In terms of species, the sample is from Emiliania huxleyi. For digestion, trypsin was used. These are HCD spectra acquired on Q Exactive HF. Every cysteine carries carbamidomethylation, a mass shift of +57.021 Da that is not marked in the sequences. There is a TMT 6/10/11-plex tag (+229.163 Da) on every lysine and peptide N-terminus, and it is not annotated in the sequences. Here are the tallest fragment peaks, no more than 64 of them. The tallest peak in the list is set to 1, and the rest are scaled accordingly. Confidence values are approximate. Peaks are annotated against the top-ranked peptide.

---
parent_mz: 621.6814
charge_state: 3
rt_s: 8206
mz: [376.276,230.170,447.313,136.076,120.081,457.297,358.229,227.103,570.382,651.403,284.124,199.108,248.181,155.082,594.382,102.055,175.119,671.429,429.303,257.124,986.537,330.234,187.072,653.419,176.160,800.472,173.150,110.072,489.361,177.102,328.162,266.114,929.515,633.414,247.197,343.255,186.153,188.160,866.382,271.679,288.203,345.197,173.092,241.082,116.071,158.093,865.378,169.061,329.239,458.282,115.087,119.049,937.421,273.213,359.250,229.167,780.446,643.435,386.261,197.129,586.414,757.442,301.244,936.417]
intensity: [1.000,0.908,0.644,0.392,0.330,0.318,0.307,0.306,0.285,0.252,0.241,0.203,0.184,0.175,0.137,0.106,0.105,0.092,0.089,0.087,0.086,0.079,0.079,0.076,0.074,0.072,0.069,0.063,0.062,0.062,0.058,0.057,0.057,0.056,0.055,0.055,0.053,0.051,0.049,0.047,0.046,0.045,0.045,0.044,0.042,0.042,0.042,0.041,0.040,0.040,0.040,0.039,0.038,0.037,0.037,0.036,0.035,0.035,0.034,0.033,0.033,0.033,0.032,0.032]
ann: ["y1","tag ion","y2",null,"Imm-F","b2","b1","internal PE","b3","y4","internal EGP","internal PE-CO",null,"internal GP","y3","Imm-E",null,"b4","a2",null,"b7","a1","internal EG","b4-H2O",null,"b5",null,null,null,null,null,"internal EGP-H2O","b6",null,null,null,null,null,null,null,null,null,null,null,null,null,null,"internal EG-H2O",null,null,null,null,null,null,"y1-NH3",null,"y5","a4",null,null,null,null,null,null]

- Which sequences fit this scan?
  QVLTEEGPEGFAK (99%)